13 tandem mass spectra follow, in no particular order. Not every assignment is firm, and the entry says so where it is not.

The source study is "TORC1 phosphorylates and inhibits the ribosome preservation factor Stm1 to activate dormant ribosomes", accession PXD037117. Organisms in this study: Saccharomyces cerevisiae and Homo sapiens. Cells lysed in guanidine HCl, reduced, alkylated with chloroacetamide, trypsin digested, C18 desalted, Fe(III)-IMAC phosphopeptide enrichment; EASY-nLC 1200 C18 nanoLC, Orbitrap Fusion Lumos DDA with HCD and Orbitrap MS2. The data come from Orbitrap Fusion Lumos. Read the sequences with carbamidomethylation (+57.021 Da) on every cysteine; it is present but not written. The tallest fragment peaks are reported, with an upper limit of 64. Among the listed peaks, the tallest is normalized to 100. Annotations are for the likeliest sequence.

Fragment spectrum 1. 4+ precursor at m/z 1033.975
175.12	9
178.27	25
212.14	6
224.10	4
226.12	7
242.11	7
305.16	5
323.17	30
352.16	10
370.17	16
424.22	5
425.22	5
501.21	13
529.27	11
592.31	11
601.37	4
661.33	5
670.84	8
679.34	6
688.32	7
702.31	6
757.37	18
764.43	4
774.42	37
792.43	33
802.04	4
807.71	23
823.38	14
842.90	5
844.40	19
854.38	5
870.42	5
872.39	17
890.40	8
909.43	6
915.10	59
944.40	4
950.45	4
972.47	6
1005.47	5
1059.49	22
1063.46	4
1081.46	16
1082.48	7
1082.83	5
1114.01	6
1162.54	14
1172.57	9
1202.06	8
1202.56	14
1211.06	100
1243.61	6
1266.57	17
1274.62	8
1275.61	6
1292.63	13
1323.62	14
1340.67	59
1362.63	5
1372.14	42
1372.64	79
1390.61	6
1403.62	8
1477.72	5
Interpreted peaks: 175.12 = y1+ | 529.27 = y4+ | 757.37 = y6+ | 844.40 = y7+ | 972.47 = y8+ | 1059.49 = y9+ | 1172.57 = y10+ | 1243.61 = y11+ | 1340.67 = y12+ | 670.84 = y12++ | 1477.72 = y13+ | 1114.01 = y21++ | 1162.54 = y22++ | 1211.06 = y23++ | 807.71 = y23+++ | 1323.62 = y25++ | 1372.14 = y26++ | 915.10 = y26+++ | 242.11 = b3+ | 890.40 = b9+ | 1390.61 = b14+ | 1202.06 = y23-H2O++ | 1202.56 = y23-NH3++ | 1266.57 = y24-NH3++ | 224.10 = b3-H2O+ | 424.22 = b5-H3PO4+ | 592.31 = b7-H3PO4+ | 679.34 = b8-H3PO4+ | 792.43 = b9-H3PO4+ | 872.39 = b9-H2O+ | 1292.63 = b14-H3PO4+ | 1362.63 = a14+ | 226.12 = internal-PQ | 323.17 = internal-PPQ | 370.17 = internal-PGSQ | 501.21 = internal-PGSQM | 1372.64 = y26++ iso1
Proposed peptides:
  SGPIS(ph)PASIPGSQMPPQPPGSQSESSSHPALSQSPMPQER: 90%
  S(ph)GPISPASIPGSQMPPQPPGSQSESSSHPALSQSPMPQER: 5%
The site of the modification is ambiguous.
Chemical formula: C170H271N50O64PS2 | Theoretical neutral mass: 4131.8667 Da | Share of listed intensity explained: 77% | Bonds covered: 17 of 39 | Precursor neutral mass: 4131.871 Da

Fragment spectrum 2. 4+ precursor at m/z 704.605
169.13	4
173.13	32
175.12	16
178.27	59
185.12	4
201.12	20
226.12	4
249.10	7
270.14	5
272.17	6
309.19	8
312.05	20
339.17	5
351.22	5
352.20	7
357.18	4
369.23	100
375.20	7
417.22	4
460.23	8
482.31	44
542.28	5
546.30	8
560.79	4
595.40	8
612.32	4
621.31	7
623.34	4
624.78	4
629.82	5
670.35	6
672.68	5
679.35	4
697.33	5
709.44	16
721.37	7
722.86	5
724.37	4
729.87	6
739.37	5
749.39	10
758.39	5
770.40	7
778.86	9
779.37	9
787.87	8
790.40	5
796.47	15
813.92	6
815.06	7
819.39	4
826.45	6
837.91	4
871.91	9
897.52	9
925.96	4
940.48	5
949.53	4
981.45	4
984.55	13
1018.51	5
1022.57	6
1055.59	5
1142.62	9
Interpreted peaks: 175.12 = y1+ | 272.17 = y2+ | 369.23 = y3+ | 185.12 = y3++ | 482.31 = y4+ | 595.40 = y5+ | 709.44 = y6+ | 796.47 = y7+ | 897.52 = y8+ | 984.55 = y9+ | 1055.59 = y10+ | 1142.62 = y11+ | 679.35 = y27++++ | 201.12 = b2+ | 670.35 = b7+ | 787.87 = b16++ | 351.22 = y3-H2O+ | 352.20 = y3-NH3+ | 270.14 = b3-H2O+ | 357.18 = b4-H2O+ | 778.86 = b16-H2O++ | 871.91 = b18-H2O++ | 173.13 = a2+ | 779.37 = b16-H2O++ iso1
Proposed peptides:
  TVSSPPTS(ph)PRPGSAATVSASTSNIIPPR: 60%
  TVSS(ph)PPTSPRPGSAATVSASTSNIIPPR: 15%
  TVSSPPTSPRPGS(ph)AATVSASTSNIIPPR: 10%
  TVS(ph)SPPTSPRPGSAATVSASTSNIIPPR: 5%
The site of the modification is ambiguous.
Precursor neutral mass: 2814.391 Da

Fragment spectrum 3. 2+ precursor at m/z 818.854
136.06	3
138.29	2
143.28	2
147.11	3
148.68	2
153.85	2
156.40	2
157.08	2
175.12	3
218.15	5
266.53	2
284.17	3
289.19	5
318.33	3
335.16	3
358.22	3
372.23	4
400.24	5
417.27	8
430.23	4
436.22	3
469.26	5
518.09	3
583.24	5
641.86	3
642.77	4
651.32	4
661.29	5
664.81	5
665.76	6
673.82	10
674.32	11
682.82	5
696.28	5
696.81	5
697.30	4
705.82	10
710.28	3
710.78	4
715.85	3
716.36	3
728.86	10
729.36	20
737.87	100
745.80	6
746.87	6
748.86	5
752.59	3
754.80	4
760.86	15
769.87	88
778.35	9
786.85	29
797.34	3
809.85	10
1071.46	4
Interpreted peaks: 147.11 = y1+ | 218.15 = y2+ | 289.19 = y3+ | 436.22 = y4+ | 400.24 = b3+ | 696.28 = b5+ | 710.28 = b12++ | 745.80 = b13++ | 372.23 = y4-CH4SO+ | 469.26 = b4-H3PO4+ | 665.76 = b11-H2O++ | 661.29 = b12-H3PO4++ | 696.81 = b13-H3PO4++ | 769.87 = prec-H3PO4++ | 786.85 = prec-CH4SO++ | 809.85 = prec-H2O++ | 710.78 = b12++ iso1
Proposed peptides:
  RSRS(ph)ESETSTM(ox)AAK: 45%
  RSRSESETS(ph)TM(ox)AAK: 15%
  RSRSES(ph)ETSTM(ox)AAK: 10%
  RS(ph)RSESETSTM(ox)AAK: 10%
The site of the modification is ambiguous.
Precursor neutral mass: 1635.693 Da

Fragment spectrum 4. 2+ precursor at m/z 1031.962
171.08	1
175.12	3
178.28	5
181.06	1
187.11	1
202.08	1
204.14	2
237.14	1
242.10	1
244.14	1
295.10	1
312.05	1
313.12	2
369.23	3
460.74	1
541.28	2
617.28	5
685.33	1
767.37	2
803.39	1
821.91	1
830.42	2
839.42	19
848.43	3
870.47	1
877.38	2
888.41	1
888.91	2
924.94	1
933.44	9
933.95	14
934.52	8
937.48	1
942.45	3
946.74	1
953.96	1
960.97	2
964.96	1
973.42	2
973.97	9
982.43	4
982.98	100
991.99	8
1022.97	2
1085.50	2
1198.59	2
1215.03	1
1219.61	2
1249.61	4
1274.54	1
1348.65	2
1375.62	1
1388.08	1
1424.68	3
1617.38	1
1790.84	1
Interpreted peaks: 175.12 = y1+ | 888.41 = y16++ | 541.28 = b5+ | 767.37 = b7+ | 937.48 = b9+ | 1219.61 = b12+ | 1348.65 = b13+ | 244.14 = y2-H3PO4+ | 1085.50 = y11-H3PO4+ | 1198.59 = y12-H3PO4+ | 1424.68 = y14-H3PO4+ | 839.42 = y16-H3PO4++ | 1790.84 = b18-H3PO4+ | 982.98 = prec-H3PO4++ | 1022.97 = prec-H2O++ | 888.91 = y16++ iso1
Proposed peptides:
  SAEPRPELGPGQETGTNS(ph)R: 80%
  SAEPRPELGPGQET(ph)GTNSR: 10%
  SAEPRPELGPGQETGT(ph)NSR: 10%
The site of the modification is ambiguous.
Precursor neutral mass: 2061.909 Da

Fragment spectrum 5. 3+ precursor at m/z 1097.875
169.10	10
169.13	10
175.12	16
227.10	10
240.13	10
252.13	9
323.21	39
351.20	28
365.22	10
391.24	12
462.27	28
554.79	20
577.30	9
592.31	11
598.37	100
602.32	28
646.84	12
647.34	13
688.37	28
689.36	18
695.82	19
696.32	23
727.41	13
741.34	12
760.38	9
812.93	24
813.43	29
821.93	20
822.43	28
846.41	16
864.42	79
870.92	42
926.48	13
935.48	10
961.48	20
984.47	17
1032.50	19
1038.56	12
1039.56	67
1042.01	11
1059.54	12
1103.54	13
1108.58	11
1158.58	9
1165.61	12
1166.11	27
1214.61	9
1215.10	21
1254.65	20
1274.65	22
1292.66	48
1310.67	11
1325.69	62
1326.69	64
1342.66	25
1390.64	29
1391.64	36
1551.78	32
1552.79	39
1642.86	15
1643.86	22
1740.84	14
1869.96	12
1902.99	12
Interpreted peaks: none
Proposed peptides: none found
Precursor neutral mass: 3290.603 Da

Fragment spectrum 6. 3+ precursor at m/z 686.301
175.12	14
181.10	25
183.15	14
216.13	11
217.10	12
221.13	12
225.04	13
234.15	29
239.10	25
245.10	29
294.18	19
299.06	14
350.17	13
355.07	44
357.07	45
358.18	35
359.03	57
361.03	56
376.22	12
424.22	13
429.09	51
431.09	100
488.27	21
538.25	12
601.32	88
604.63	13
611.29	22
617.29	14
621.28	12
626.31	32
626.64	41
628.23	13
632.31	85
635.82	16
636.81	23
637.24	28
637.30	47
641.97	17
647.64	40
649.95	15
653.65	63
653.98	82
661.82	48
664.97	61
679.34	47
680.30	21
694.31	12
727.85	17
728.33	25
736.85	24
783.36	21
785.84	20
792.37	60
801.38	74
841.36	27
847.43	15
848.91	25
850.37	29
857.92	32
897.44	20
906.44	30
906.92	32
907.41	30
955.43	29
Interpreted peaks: 234.15 = y2+ | 376.22 = y4+ | 847.43 = y8+ | 424.22 = y8++ | 488.27 = y9++ | 601.32 = y11++ | 728.33 = y13++ | 785.84 = y14++ | 850.37 = y15++ | 955.43 = y17++ | 637.30 = y17+++ | 245.10 = b2+ | 358.18 = b3+ | 216.13 = y2-H2O+ | 635.82 = y12-H3PO4++ | 679.34 = y13-H3PO4++ | 736.85 = y14-H3PO4++ | 801.38 = y15-H3PO4++ | 857.92 = y16-H3PO4++ | 906.44 = y17-H3PO4++ | 181.10 = b2-CH4SO+ | 294.18 = b3-CH4SO+ | 538.25 = b5-CH4SO+ | 217.10 = a2+ | 653.65 = prec-H3PO4+++ | 664.97 = prec-CH4SO+++ | 680.30 = prec-H2O+++ | 653.98 = prec-H3PO4+++ iso1
Proposed peptides:
  M(ox)PIEDSS(ph)PEKGREEAASK: 95%
Chemical formula: C80H134N23O36PS | Theoretical neutral mass: 2055.8820 Da | Share of listed intensity explained: 45% | Bonds covered: 10 of 17 | Precursor neutral mass: 2055.881 Da

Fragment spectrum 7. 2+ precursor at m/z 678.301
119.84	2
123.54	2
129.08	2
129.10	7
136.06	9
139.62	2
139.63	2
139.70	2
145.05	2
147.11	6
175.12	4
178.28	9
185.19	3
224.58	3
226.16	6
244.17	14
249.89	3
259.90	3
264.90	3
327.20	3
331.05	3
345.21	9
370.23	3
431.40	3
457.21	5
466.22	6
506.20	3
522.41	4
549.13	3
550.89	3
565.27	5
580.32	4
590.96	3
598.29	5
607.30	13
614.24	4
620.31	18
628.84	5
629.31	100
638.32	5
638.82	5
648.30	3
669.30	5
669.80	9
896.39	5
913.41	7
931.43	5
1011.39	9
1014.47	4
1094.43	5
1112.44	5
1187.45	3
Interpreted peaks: 147.11 = y1+ | 244.17 = y2+ | 345.21 = y3+ | 370.23 = b3+ | 1011.39 = b8+ | 506.20 = b8++ | 1112.44 = b9+ | 129.10 = y1-H2O+ | 226.16 = y2-H2O+ | 327.20 = y3-H2O+ | 913.41 = b8-H3PO4+ | 457.21 = b8-H3PO4++ | 1014.47 = b9-H3PO4+ | 1094.43 = b9-H2O+ | 629.31 = prec-H3PO4++ | 669.30 = prec-H2O++ | 669.80 = prec-NH3++
Proposed peptides:
  GRRTS(ph)EEDTPK: 60%
  GRRT(ph)SEEDTPK: 35%
The site of the modification is ambiguous.
Precursor neutral mass: 1354.587 Da

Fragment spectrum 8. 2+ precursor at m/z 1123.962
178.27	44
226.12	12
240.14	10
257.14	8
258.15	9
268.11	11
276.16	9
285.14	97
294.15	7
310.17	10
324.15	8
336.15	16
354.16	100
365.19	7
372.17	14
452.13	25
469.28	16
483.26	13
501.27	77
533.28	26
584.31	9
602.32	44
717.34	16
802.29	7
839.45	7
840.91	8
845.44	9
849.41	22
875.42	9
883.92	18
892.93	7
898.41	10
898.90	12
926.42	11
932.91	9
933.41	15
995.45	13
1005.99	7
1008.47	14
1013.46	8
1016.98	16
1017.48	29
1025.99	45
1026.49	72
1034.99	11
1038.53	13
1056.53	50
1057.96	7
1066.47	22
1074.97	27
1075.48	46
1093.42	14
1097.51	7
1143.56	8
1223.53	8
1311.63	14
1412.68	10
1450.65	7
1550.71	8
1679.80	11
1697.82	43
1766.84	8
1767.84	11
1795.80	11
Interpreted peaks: 276.16 = y2+ | 501.27 = y4+ | 602.32 = y5+ | 717.34 = y6+ | 845.44 = y7+ | 1056.53 = y9+ | 1223.53 = y10+ | 1795.80 = y15+ | 898.41 = y15++ | 285.14 = b2+ | 452.13 = b3+ | 258.15 = y2-H2O+ | 483.26 = y4-H2O+ | 584.31 = y5-H2O+ | 1038.53 = y9-H2O+ | 1311.63 = y11-H3PO4+ | 1412.68 = y12-H3PO4+ | 1697.82 = y15-H3PO4+ | 849.41 = y15-H3PO4++ | 932.91 = y16-H3PO4++ | 354.16 = b3-H3PO4+ | 926.42 = b8-H3PO4+ | 1093.42 = b9-H3PO4+ | 257.14 = a2+ | 1074.97 = prec-H3PO4++ | 226.12 = internal-PQ | 898.90 = y15++ iso1 | 933.41 = y16-H3PO4++ iso1 | 1075.48 = prec-H3PO4++ iso1
Proposed peptides:
  FHS(ph)PSTTWS(ph)PNKDTPQEK: 99%
Chemical formula: C92H137N25O37P2 | Theoretical neutral mass: 2245.9082 Da | Share of listed intensity explained: 58% | Bonds covered: 9 of 17 | Precursor neutral mass: 2245.909 Da

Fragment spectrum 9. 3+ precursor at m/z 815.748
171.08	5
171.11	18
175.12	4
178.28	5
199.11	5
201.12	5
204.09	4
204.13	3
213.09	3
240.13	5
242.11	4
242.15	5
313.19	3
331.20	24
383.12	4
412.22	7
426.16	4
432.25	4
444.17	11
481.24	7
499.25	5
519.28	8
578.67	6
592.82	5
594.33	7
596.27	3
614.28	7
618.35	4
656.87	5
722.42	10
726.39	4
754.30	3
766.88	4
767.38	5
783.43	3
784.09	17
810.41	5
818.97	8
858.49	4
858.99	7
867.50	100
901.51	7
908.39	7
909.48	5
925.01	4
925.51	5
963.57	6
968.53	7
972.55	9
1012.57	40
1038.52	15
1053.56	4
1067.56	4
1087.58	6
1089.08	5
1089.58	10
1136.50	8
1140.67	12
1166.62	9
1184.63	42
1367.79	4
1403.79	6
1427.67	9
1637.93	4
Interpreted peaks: 331.20 = y3+ | 432.25 = y4+ | 519.28 = y5+ | 618.35 = y6+ | 1012.57 = y10+ | 1140.67 = y11+ | 1367.79 = y13+ | 818.97 = y16++ | 867.50 = y17++ | 925.01 = y18++ | 968.53 = y19++ | 171.11 = b2+ | 242.15 = b3+ | 313.19 = y3-H2O+ | 858.49 = y17-H2O++ | 858.99 = y17-NH3++ | 1053.56 = y21-H3PO4++ | 1089.08 = y22-H3PO4++ | 412.22 = b5-H3PO4+ | 499.25 = b6-H3PO4+ | 614.28 = b7-H3PO4+ | 199.11 = internal-PT | 213.09 = internal-DP | 481.24 = internal-PPTAN | 594.33 = internal-PPTANI | 925.51 = y18++ iso1 | 1089.58 = y22-H3PO4++ iso1
Proposed peptides:
  GIAS(ph)TSDPPTANIKPTPVVSTPSK: 70%
  GIAST(ph)SDPPTANIKPTPVVSTPSK: 25%
The site of the modification is ambiguous.
Precursor neutral mass: 2444.222 Da

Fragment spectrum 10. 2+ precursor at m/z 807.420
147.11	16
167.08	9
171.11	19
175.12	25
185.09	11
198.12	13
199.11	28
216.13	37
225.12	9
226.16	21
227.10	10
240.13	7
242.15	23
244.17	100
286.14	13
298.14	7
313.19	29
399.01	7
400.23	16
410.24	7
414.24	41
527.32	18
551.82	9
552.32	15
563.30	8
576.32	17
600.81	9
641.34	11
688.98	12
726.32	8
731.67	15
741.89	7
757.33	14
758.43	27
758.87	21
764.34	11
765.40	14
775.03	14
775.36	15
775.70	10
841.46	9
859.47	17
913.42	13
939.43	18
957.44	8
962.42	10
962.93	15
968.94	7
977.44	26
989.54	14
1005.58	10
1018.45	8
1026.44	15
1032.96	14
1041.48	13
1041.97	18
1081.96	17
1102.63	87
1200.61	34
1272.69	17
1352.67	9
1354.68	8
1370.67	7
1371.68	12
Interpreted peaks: 147.11 = y1+ | 244.17 = y2+ | 527.32 = y5+ | 1200.61 = y11+ | 600.81 = y11++ | 199.11 = b2+ | 286.14 = b3+ | 414.24 = b4+ | 1370.67 = b13+ | 226.16 = y2-H2O+ | 1005.58 = y10-H3PO4+ | 1102.63 = y11-H3PO4+ | 551.82 = y11-H3PO4++ | 989.54 = b10-H3PO4+ | 1272.69 = b13-H3PO4+ | 1352.67 = b13-H2O+ | 171.11 = a2+ | 758.43 = prec-H3PO4++ | 167.08 = internal-PS-H2O | 185.09 = internal-PS | 198.12 = internal-SK-H2O | 216.13 = internal-SK | 242.15 = internal-QL | 313.19 = internal-PSK | 410.24 = internal-PSKP | 1371.68 = b13+ iso1
Proposed peptides:
  TPSKPPAQLS(ph)PSVPK: 99%
Chemical formula: C69H117N18O24P | Theoretical neutral mass: 1612.8226 Da | Share of listed intensity explained: 56% | Bonds covered: 6 of 14 | Precursor neutral mass: 1612.825 Da

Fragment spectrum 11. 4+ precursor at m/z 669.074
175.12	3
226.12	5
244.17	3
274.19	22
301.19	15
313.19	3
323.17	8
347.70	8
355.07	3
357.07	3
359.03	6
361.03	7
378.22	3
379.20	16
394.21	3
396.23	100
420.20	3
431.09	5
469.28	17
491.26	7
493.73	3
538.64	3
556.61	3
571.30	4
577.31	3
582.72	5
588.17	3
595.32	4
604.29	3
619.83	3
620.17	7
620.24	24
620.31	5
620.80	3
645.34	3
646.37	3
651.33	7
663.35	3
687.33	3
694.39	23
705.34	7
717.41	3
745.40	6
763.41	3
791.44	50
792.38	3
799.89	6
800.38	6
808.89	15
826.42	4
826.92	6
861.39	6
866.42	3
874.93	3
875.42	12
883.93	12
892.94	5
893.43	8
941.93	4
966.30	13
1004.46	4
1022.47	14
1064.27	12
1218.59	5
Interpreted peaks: none
Proposed peptides: no peptide assigned
Precursor neutral mass: 2672.267 Da

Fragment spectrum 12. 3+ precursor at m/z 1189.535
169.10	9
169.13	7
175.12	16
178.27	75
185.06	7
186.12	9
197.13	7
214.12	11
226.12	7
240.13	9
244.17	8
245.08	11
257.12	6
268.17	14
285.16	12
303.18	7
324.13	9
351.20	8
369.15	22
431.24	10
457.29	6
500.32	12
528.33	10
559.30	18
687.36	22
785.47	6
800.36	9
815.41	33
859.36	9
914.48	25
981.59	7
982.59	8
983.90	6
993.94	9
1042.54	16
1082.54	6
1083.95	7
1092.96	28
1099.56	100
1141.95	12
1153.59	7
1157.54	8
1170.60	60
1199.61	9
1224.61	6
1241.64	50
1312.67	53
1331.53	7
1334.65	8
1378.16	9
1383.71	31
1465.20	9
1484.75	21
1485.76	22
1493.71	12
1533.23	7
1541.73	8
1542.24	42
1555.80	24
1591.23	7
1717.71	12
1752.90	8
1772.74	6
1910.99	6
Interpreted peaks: 175.12 = y1+ | 303.18 = y2+ | 431.24 = y3+ | 559.30 = y4+ | 687.36 = y5+ | 815.41 = y6+ | 914.48 = y7+ | 1042.54 = y8+ | 1099.56 = y9+ | 1170.60 = y10+ | 1241.64 = y11+ | 1312.67 = y12+ | 1383.71 = y13+ | 1484.75 = y14+ | 1555.80 = y15+ | 1082.54 = y9-NH3+ | 1224.61 = y11-NH3+ | 1334.65 = y27-NH3++ | 1378.16 = y28-NH3++ | 1465.20 = y30-NH3++ | 1541.73 = y32-H2O++ | 1542.24 = y32-NH3++ | 369.15 = b6-H3PO4+ | 1717.71 = b21-H3PO4+ | 859.36 = b21-H3PO4++ | 169.10 = internal-AP | 169.13 = internal-PV-CO | 197.13 = internal-PV | 214.12 = internal-AAA | 245.08 = internal-ED | 257.12 = internal-QQ | 268.17 = internal-APV | 285.16 = internal-GQV | 1485.76 = y14+ iso1
Proposed peptides:
  GGAGGS(ph)PGSSSGSGSSREDSAPVATAAAAGQVQQQQQR: 30%
  GGAGGSPGSS(ph)SGSGSSREDSAPVATAAAAGQVQQQQQR: 15%
  GGAGGSPGSSS(ph)GSGSSREDSAPVATAAAAGQVQQQQQR: 15%
  GGAGGSPGS(ph)SSGSGSSREDSAPVATAAAAGQVQQQQQR: 10%
The site of the modification is ambiguous.
Precursor neutral mass: 3565.583 Da

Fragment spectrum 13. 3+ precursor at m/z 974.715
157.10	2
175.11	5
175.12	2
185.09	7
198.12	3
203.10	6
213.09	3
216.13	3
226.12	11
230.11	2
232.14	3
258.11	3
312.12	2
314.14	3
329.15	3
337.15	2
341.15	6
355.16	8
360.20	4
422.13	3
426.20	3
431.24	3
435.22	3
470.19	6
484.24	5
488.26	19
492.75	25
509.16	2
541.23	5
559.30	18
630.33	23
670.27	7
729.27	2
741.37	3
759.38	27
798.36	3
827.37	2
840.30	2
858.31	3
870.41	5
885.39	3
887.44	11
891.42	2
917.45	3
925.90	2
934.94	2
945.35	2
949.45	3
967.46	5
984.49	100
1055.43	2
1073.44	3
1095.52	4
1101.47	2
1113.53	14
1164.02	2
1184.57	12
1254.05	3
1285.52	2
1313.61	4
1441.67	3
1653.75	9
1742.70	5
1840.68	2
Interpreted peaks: 175.12 = y1+ | 232.14 = y2+ | 360.20 = y3+ | 431.24 = y4+ | 488.26 = y5+ | 559.30 = y6+ | 630.33 = y7+ | 759.38 = y8+ | 887.44 = y9+ | 984.49 = y10+ | 492.75 = y10++ | 1113.53 = y11+ | 1184.57 = y12+ | 1313.61 = y13+ | 1441.67 = y14+ | 1653.75 = y16+ | 827.37 = y16++ | 891.42 = y17++ | 934.94 = y18++ | 203.10 = b2+ | 741.37 = y8-H2O+ | 870.41 = y9-NH3+ | 435.22 = y9-H2O++ | 967.46 = y10-NH3+ | 484.24 = y10-NH3++ | 1095.52 = y11-H2O+ | 185.09 = b2-H2O+ | 314.14 = b3-H2O+ | 1840.68 = b17-H3PO4+ | 175.11 = a2+ | 198.12 = internal-PQ-CO | 213.09 = internal-PD | 216.13 = internal-SK | 226.12 = internal-PQ | 230.11 = internal-QE-CO | 258.11 = internal-QE | 329.15 = internal-QEA | 337.15 = internal-EPQ-H2O | 341.15 = internal-PDQ | 355.16 = internal-EPQ | 426.20 = internal-AEPQ | 470.19 = internal-PDQE | 541.23 = internal-PDQEA | 670.27 = internal-PDQEAE
Proposed peptides:
  TTES(ph)GSDS(ph)ESKPDQEAEPQEAAGAQGR: 25%
  TTES(ph)GS(ph)DSESKPDQEAEPQEAAGAQGR: 25%
  TTESGS(ph)DS(ph)ESKPDQEAEPQEAAGAQGR: 20%
The site of the modification is ambiguous.
Precursor neutral mass: 2921.123 Da